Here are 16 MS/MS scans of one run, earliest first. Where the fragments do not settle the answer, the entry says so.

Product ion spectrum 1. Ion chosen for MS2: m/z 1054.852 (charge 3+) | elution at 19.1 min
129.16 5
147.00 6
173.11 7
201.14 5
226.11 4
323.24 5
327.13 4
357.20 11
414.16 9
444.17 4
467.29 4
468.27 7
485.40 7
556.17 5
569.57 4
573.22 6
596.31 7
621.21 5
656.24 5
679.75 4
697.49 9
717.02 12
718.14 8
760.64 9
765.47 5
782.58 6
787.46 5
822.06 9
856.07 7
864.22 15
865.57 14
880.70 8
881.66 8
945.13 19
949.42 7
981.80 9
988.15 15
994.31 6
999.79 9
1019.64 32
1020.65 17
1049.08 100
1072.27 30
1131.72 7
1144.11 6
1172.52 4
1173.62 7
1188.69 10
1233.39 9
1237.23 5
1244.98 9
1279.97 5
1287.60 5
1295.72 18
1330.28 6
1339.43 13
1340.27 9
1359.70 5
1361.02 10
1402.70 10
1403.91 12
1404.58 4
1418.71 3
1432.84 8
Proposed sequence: SLENETLNKEEDCHSPTSKPPKPDQPLK at M+1 0.80
Marked peaks: [(147.00, "y1"), (357.20, "y3"), (485.40, "y4"), (697.49, "y6"), (1019.64, "y9"), (1432.84, "y13"), (717.02, "y13 2+"), (760.64, "y14 2+"), (880.70, "y16 2+"), (1244.98, "y22 2+"), (864.22, "y23 3+"), (1359.70, "y24 2+"), (945.13, "y25 3+"), (988.15, "y26 3+"), (201.14, "b2"), (444.17, "b4"), (573.22, "b5"), (787.46, "b7"), (1287.60, "b11"), (1402.70, "b12"), (822.06, "b14 2+"), (865.57, "b15 2+"), (1072.27, "b19 2+"), (1233.39, "b22 2+"), (1339.43, "b24 2+"), (129.16, "y1-H2O"), (467.29, "y4-H2O"), (468.27, "y4-NH3"), (556.17, "b5-NH3"), (656.24, "b6-H2O"), (1330.28, "b24-H2O 2+"), (173.11, "a2"), (1020.65, "y9 isotope")]

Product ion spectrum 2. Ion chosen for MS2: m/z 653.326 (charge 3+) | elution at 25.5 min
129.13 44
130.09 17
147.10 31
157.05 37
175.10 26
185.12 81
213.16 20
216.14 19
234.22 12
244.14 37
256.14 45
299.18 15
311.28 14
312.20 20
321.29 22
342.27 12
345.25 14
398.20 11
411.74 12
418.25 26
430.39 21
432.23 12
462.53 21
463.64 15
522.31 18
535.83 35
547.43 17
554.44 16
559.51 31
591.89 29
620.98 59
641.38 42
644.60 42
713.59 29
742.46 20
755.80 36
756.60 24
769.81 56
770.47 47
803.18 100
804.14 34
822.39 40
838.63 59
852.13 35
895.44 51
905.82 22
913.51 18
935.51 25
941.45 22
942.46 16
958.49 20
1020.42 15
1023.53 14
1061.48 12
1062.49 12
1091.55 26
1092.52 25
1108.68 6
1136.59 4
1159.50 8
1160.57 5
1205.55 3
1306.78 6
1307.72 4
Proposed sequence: SPAPSNPTLS[Phospho]PSTPAKTPK 0.90
Marked peaks: [(147.10, "y1"), (244.14, "y2"), (345.25, "y3"), (641.38, "y6"), (321.29, "y6 2+"), (742.46, "y7"), (547.43, "y10 2+"), (852.13, "y16 2+"), (185.12, "b2"), (256.14, "b3"), (129.13, "y1-H2O"), (1108.68, "y11-H3PO4"), (1306.78, "y13-H3PO4"), (838.63, "y17-H3PO4 2+"), (157.05, "a2"), (535.83, "y15 3+ or y16-H3PO4 3+"), (803.18, "y15 2+ or y16-H3PO4 2+"), (620.98, "precursor-H3PO4 3+")]

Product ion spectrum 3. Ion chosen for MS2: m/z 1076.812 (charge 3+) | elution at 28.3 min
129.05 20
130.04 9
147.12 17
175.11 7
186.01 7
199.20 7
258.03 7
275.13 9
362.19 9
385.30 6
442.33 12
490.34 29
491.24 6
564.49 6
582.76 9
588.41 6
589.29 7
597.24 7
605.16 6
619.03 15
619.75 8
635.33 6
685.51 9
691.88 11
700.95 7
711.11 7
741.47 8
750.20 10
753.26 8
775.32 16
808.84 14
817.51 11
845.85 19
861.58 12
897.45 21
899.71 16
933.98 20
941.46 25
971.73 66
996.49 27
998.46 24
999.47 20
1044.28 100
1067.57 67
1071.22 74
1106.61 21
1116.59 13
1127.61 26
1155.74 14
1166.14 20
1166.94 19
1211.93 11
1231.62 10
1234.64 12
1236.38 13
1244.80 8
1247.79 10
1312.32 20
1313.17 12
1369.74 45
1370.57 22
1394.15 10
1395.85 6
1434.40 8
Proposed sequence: SLDSEGTRAGEEDRGQLEDDAVYEDQSQK at M+1 0.90
Marked peaks: [(147.12, "y1"), (275.13, "y2"), (362.19, "y3"), (490.34, "y4"), (897.45, "y7"), (996.49, "y8"), (1067.57, "y9"), (998.46, "y17 2+"), (1127.61, "y19 2+"), (899.71, "y24 3+"), (971.73, "y26 3+"), (589.29, "b6"), (1116.59, "b21 2+"), (1166.14, "b22 2+"), (1247.79, "b23 2+"), (1312.32, "b24 2+"), (1369.74, "b25 2+"), (588.41, "y5-NH3"), (385.30, "b4-H2O"), (491.24, "y4 isotope")]

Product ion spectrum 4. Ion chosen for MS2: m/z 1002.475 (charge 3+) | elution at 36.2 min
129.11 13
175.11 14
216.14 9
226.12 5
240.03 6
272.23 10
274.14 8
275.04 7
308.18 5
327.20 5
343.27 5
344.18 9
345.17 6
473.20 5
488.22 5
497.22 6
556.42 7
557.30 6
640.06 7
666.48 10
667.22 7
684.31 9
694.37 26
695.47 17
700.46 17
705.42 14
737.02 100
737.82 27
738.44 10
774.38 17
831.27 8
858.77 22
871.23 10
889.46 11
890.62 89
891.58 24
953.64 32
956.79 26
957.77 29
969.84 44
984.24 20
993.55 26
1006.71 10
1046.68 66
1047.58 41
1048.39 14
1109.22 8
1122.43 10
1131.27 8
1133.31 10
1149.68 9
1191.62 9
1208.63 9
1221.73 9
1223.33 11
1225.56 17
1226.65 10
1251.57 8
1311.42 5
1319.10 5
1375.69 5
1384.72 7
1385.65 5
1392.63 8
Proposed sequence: SQQESPSPQQQPPLPPSSQSEGM[Oxidation]GQVPR at M+1 0.98
Marked peaks: [(175.11, "y1"), (272.23, "y2"), (556.42, "y5"), (889.46, "y8"), (1191.62, "y11"), (640.06, "y12 2+"), (1375.69, "y13"), (737.02, "y14 2+"), (890.62, "y17 2+"), (1131.27, "y21 2+"), (1223.33, "y23 2+"), (216.14, "b2"), (344.18, "b3"), (473.20, "b4"), (1225.56, "b11"), (327.20, "b3-NH3"), (1208.63, "b11-NH3"), (1226.65, "b11 isotope")]

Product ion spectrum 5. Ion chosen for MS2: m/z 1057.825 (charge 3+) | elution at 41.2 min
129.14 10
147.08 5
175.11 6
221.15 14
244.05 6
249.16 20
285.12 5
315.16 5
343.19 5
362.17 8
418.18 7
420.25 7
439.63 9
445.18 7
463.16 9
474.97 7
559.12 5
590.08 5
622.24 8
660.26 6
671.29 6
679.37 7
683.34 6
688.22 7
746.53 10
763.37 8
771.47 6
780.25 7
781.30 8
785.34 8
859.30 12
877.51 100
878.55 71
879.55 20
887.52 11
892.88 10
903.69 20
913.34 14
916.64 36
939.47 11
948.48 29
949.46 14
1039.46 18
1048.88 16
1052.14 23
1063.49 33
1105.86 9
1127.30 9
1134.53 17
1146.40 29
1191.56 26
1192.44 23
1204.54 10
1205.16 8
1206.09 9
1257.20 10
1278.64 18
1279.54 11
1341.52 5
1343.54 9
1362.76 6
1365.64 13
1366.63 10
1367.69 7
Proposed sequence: TFLTNDQVKVTDEENASSGADAPSASDTTAK at M+1 0.85
Marked peaks: [(147.08, "y1"), (420.25, "y4"), (622.24, "y6"), (780.25, "y8"), (877.51, "y9"), (948.48, "y10"), (474.97, "y10 2+"), (1063.49, "y11"), (1134.53, "y12"), (1191.56, "y13"), (1278.64, "y14"), (1365.64, "y15"), (683.34, "y15 2+"), (249.16, "b2"), (362.17, "b3"), (463.16, "b4"), (1362.76, "b12"), (746.53, "b13 2+"), (129.14, "y1-H2O"), (763.37, "y8-NH3"), (445.18, "b4-H2O"), (221.15, "a2"), (903.69, "b16 2+ or y27 3+"), (878.55, "y9 isotope"), (949.46, "y10 isotope"), (1192.44, "y13 isotope"), (1279.54, "y14 isotope"), (1366.63, "y15 isotope")]

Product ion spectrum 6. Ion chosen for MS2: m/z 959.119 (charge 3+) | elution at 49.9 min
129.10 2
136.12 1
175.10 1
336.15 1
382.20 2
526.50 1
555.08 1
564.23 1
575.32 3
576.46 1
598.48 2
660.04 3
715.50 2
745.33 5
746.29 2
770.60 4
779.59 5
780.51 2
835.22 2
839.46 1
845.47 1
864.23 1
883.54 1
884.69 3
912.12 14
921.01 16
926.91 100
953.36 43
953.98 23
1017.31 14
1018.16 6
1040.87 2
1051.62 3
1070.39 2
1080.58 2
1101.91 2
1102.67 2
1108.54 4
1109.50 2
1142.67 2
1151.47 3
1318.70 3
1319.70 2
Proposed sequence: ESSRDTS[Phospho]PVRSFQPLGPGYGISQSSR 0.70 or ESSRDTSPVRS[Phospho]FQPLGPGYGISQSSR 0.10
Positional isomers that this scan does not fully resolve.
Marked peaks, assuming the first: [(1108.54, "y11"), (1318.70, "y13"), (660.04, "y13 2+"), (1017.31, "y19 2+"), (575.32, "b5"), (884.69, "b15 2+"), (1101.91, "y21-H3PO4 2+"), (745.33, "b7-H3PO4"), (770.60, "b13-H2O 2+"), (912.12, "b17-H3PO4 2+ or a8"), (926.91, "precursor-H3PO4 3+"), (953.36, "precursor-H2O 3+"), (136.12, "imm Y"), (576.46, "b5 isotope"), (746.29, "b7-H3PO4 isotope"), (1109.50, "y11 isotope"), (1319.70, "y13 isotope")]

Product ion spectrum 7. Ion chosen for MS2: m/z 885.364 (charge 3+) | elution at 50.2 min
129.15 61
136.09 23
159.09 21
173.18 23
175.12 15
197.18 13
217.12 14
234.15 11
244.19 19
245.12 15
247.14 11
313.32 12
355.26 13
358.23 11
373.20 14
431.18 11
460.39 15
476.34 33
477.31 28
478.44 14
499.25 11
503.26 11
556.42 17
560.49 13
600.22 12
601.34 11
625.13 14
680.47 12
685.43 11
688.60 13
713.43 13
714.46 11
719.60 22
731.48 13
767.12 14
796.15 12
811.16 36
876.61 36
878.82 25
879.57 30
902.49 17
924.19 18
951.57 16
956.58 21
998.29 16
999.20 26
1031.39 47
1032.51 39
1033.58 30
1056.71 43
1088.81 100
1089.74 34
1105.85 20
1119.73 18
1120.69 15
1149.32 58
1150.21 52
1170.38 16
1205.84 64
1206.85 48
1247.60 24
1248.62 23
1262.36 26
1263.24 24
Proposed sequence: no peptide assigned

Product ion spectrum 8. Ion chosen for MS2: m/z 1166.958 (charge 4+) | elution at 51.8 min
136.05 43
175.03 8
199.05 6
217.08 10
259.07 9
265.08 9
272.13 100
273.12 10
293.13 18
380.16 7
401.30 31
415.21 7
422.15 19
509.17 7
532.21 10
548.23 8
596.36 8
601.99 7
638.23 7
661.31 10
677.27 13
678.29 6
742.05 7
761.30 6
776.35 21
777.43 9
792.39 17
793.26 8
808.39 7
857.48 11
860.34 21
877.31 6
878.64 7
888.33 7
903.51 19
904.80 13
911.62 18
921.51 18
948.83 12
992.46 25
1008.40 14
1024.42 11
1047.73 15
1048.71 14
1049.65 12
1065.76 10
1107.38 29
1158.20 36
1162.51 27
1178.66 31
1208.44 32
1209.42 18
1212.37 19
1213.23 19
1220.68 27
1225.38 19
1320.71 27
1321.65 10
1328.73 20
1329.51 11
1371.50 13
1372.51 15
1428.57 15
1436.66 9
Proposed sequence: KNEEMEVM[Oxidation]EVEDEGRSGEESESESEYEEYTDSEDEMEPR at M+1 0.95
Marked peaks: [(175.03, "y1"), (272.13, "y2"), (401.30, "y3"), (532.21, "y4"), (661.31, "y5"), (776.35, "y6"), (992.46, "y8"), (1107.38, "y9"), (1208.44, "y10"), (1371.50, "y11"), (761.30, "b6"), (860.34, "b7"), (911.62, "b15 2+"), (1220.68, "b21 2+"), (1328.73, "b23 2+"), (1436.66, "b25 2+"), (888.33, "y7-NH3"), (1372.51, "b24 2+ or b35-H2O 3+"), (1162.51, "precursor-H2O 4+"), (136.05, "imm Y"), (777.43, "y6 isotope"), (1209.42, "y10 isotope")]

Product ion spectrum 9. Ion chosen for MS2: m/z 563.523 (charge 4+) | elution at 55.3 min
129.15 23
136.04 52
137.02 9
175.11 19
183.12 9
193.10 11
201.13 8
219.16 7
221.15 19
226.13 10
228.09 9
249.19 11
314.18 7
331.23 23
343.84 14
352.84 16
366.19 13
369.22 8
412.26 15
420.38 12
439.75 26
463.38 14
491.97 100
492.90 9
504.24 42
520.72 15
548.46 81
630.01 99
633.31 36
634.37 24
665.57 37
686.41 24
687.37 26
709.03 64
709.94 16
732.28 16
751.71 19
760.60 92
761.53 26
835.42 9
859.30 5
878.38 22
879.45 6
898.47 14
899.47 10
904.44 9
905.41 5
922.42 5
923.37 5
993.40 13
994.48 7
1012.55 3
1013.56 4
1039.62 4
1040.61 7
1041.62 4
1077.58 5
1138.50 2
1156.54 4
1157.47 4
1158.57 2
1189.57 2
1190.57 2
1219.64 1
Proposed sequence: LRVC[Dioxidation]EVCSAYLGLHDNDRR 0.85
Marked peaks: [(175.11, "y1"), (331.23, "y2"), (463.38, "y7 2+"), (491.97, "y8 2+"), (548.46, "y9 2+"), (366.19, "y9 3+"), (630.01, "y10 2+"), (420.38, "y10 3+"), (665.57, "y11 2+"), (709.03, "y12 2+"), (760.60, "y13 2+"), (369.22, "b3"), (504.24, "b4"), (633.31, "b5"), (732.28, "b6"), (835.42, "b7"), (922.42, "b8"), (993.40, "b9"), (1156.54, "b10"), (314.18, "y2-NH3"), (1077.58, "y9-H2O"), (904.44, "b8-H2O"), (1138.50, "b10-H2O"), (136.04, "imm Y"), (994.48, "b9 isotope"), (1157.47, "b10 isotope")]

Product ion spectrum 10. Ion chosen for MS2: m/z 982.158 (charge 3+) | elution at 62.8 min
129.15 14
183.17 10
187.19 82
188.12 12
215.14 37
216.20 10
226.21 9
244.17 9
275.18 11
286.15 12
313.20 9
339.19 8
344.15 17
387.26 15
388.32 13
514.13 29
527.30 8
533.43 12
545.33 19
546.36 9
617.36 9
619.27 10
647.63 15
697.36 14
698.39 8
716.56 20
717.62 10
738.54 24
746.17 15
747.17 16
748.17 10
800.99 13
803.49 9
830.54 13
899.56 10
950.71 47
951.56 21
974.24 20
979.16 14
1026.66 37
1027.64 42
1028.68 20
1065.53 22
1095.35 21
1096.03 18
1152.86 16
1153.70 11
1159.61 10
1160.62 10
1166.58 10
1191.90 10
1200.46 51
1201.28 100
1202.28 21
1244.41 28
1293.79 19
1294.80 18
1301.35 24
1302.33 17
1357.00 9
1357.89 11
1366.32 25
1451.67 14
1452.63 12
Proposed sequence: TLENSPISSCDTSDAEGPLPVNSAAVLKK at M+1 0.40 or TLENSPISSCDTSDAEGPLPVN[Deamidated]SAAVLKK 0.20
The 1 Da shift has two readings: isotope or deamidation.
Marked peaks, assuming the first: [(275.18, "y2"), (388.32, "y3"), (244.17, "y4 2+"), (716.56, "y7"), (830.54, "y8"), (1026.66, "y10"), (1293.79, "y13"), (647.63, "y13 2+"), (1095.35, "y22 2+"), (1200.46, "y24 2+"), (215.14, "b2"), (344.15, "b3"), (545.33, "b5"), (129.15, "y1-H2O"), (527.30, "b5-H2O"), (950.71, "b19-H2O 2+"), (187.19, "a2"), (546.36, "b5 isotope"), (717.62, "y7 isotope"), (1294.80, "y13 isotope")]

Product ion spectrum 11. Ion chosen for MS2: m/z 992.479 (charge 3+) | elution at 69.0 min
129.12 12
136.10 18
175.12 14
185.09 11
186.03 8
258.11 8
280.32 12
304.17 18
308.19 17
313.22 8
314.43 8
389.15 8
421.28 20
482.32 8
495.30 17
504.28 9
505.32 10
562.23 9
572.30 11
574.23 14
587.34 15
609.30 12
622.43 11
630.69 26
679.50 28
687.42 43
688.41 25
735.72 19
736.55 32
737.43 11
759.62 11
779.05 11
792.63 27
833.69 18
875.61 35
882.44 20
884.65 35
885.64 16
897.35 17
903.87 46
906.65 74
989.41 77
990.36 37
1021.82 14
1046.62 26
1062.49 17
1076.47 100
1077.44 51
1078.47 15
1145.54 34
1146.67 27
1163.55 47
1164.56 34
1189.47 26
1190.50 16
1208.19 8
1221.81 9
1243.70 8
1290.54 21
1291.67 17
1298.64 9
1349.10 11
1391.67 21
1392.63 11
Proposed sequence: AHLDHIPDYTPPLLTTISPEQESDER at M+1 0.70 or AHLDHIPDYTPPLLTTISPEQ[Deamidated]ESDER 0.10
The 1 Da shift has two readings: isotope or deamidation.
Marked peaks, assuming the first: [(175.12, "y1"), (304.17, "y2"), (989.41, "y8"), (495.30, "y8 2+"), (1076.47, "y9"), (1189.47, "y10"), (1290.54, "y11"), (1391.67, "y12"), (906.65, "y16 2+"), (574.23, "b5"), (687.42, "b6"), (1062.49, "b9"), (1163.55, "b10"), (679.50, "b12 2+"), (792.63, "b14 2+"), (1145.54, "b10-H2O"), (884.65, "b16-H2O 2+"), (136.10, "imm Y"), (688.41, "b6 isotope"), (990.36, "y8 isotope"), (1077.44, "y9 isotope"), (1146.67, "b10-H2O isotope"), (1164.56, "b10 isotope"), (1190.50, "y10 isotope"), (1291.67, "y11 isotope"), (1392.63, "y12 isotope")]

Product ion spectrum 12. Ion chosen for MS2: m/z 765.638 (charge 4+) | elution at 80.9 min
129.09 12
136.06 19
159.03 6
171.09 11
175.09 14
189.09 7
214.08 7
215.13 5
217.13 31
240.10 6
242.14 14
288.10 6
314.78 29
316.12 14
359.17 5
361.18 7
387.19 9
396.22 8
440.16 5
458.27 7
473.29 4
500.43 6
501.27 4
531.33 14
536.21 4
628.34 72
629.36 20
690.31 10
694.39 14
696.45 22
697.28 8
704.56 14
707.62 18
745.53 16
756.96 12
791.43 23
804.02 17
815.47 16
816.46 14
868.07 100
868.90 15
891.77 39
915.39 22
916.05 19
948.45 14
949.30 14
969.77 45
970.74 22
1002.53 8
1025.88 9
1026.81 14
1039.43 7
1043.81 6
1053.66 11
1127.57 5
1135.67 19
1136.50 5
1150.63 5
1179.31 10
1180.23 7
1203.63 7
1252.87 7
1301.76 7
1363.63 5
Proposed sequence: TDVAAPFGGFKQSGFGKDLGEAALNEYLR at M+1 0.98
Marked peaks: [(175.09, "y1"), (694.39, "y5"), (1135.67, "y10"), (1150.63, "y21 2+"), (1179.31, "y22 2+"), (1252.87, "y23 2+"), (891.77, "y25 3+"), (915.39, "y26 3+"), (948.45, "y27 3+"), (217.13, "b2"), (316.12, "b3"), (387.19, "b4"), (458.27, "b5"), (189.09, "a2"), (359.17, "a4"), (868.07, "y24 3+ or y16-H2O 2+"), (136.06, "imm Y"), (1136.50, "y10 isotope")]

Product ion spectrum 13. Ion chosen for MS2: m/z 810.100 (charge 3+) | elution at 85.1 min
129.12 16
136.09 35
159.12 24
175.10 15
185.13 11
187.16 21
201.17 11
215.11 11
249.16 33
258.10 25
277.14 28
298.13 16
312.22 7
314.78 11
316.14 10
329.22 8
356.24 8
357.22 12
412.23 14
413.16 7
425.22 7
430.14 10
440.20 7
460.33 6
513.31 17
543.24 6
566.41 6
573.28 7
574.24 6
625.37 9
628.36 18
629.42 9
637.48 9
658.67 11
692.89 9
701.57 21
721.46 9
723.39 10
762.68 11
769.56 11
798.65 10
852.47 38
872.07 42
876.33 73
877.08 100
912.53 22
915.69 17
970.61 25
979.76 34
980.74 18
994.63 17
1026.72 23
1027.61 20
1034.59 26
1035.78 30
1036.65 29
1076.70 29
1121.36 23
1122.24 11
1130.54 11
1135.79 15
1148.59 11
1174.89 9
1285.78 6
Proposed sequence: SVAVLELICDVHNPGQDLVIHR at M+1 0.99
Marked peaks: [(175.10, "y1"), (312.22, "y2"), (425.22, "y3"), (637.48, "y5"), (1034.59, "y9"), (1148.59, "y10"), (1285.78, "y11"), (692.89, "y12 2+"), (979.76, "y17 2+"), (1121.36, "y20 2+"), (187.16, "b2"), (258.10, "b3"), (357.22, "b4"), (1130.54, "y10-H2O"), (970.61, "y17-H2O 2+"), (1076.70, "y19-H2O 2+"), (159.12, "a2"), (329.22, "a4")]

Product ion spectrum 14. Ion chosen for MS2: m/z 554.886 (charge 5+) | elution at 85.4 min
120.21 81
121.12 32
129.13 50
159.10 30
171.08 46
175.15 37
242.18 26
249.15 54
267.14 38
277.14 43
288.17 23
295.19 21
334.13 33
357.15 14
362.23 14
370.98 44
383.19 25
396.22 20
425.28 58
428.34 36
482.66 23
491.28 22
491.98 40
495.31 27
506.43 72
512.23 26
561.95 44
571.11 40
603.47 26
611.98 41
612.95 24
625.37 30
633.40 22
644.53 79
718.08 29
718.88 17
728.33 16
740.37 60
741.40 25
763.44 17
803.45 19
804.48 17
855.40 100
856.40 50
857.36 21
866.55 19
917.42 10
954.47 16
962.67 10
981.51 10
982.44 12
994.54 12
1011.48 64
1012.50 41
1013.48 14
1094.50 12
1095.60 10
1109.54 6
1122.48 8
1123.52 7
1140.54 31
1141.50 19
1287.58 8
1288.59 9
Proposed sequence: IGAPGVEEIKNNLFFEGVDWEHIR at M+1 0.98
Marked peaks: [(175.15, "y1"), (288.17, "y2"), (425.28, "y3"), (740.37, "y5"), (370.98, "y5 2+"), (855.40, "y6"), (428.34, "y6 2+"), (954.47, "y7"), (1011.48, "y8"), (506.43, "y8 2+"), (1140.54, "y9"), (1287.58, "y10"), (644.53, "y10 2+"), (718.08, "y11 2+"), (171.08, "b2"), (242.18, "b3"), (396.22, "b5"), (495.31, "b6"), (866.55, "b9"), (994.54, "b10"), (611.98, "b12 2+"), (1122.48, "y9-H2O"), (120.21, "imm F"), (159.10, "imm W"), (741.40, "y5 isotope"), (856.40, "y6 isotope"), (1012.50, "y8 isotope"), (1141.50, "y9 isotope")]

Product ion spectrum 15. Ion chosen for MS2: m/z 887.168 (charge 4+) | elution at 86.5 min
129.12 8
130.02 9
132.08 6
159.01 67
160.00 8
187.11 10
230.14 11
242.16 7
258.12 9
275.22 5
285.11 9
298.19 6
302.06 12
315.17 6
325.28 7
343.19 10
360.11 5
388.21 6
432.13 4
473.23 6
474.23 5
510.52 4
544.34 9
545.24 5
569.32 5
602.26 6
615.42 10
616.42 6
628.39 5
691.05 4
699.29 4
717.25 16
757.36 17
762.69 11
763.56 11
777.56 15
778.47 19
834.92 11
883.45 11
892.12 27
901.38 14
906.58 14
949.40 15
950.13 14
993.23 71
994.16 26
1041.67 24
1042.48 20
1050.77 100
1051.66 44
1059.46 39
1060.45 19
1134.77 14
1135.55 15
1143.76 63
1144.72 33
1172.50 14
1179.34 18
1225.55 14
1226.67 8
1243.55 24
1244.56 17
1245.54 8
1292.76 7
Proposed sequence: LGATPEM[Oxidation]DEDLAWDSDNDSSSSSVLQYAGVLKK at M+1 0.75 or LGATPEMDEDLAW[Oxidation]DSDNDSSSSSVLQYAGVLKK at M+1 0.15
Positional isomers that this scan does not fully resolve.
Marked peaks, assuming the first: [(275.22, "y2"), (388.21, "y3"), (544.34, "y5"), (615.42, "y6"), (778.47, "y7"), (906.58, "y8"), (510.52, "y9 2+"), (1292.76, "y12"), (777.56, "y15 2+"), (834.92, "y16 2+"), (892.12, "y17 2+"), (949.40, "y18 2+"), (993.23, "y19 2+"), (1050.77, "y20 2+"), (1143.76, "y21 2+"), (1179.34, "y22 2+"), (242.16, "b3"), (343.19, "b4"), (569.32, "b6"), (129.12, "y1-H2O"), (130.02, "y1-NH3"), (258.12, "y2-NH3"), (1041.67, "y20-H2O 2+"), (1134.77, "y21-H2O 2+"), (325.28, "b4-H2O"), (315.17, "a4"), (159.01, "imm W")]

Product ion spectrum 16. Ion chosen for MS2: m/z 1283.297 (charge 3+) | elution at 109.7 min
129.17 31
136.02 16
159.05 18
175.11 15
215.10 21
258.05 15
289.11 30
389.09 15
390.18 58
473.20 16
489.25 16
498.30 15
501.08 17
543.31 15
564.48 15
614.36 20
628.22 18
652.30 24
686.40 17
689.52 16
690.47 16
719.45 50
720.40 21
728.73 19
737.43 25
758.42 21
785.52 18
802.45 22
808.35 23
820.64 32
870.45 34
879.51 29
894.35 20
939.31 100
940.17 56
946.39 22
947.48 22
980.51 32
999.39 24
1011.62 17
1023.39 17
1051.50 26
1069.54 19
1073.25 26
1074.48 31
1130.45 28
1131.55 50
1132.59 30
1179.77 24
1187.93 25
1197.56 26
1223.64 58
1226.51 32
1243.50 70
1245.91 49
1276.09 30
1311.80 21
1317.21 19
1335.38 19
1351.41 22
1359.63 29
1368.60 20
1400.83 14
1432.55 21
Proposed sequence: NAEENKAIQEVATGIAFLGITDEATEGQFM[Oxidation]YVTGGR at M+1 0.55 or NAEENKAIQ[Deamidated]EVATGIAFLGITDEATEGQFM[Oxidation]YVTGGR 0.15 or NAEEN[Deamidated]KAIQEVATGIAFLGITDEATEGQFM[Oxidation]YVTGGR 0.10 or N[Deamidated]AEENKAIQEVATGIAFLGITDEATEGQFM[Oxidation]YVTGGR 0.05
The 1 Da shift has two readings: isotope or deamidation.
Marked peaks, assuming the first: [(175.11, "y1"), (289.11, "y3"), (390.18, "y4"), (489.25, "y5"), (652.30, "y6"), (946.39, "y8"), (1074.48, "y9"), (1131.55, "y10"), (1432.55, "y13"), (1276.09, "y24 2+"), (686.40, "b6"), (870.45, "b8"), (564.48, "b10 2+"), (1226.51, "b11"), (820.64, "b16 2+"), (1243.50, "b24 2+"), (215.10, "y2-NH3"), (980.51, "b9-H2O"), (136.02, "imm Y"), (1132.59, "y10 isotope")]

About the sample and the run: Species sampled: Mus musculus. Sample details: strain: TX1072 female embryonic stem cell line or derived clone; material: embryonic stem cell nuclear extract; extract: anti-FLAG immunoprecipitation, on-bead digest. The protease here was trypsin. Precursors were fragmented using HCD; instrument: Orbitrap Fusion. Fragment tolerance: 0.5 m/z.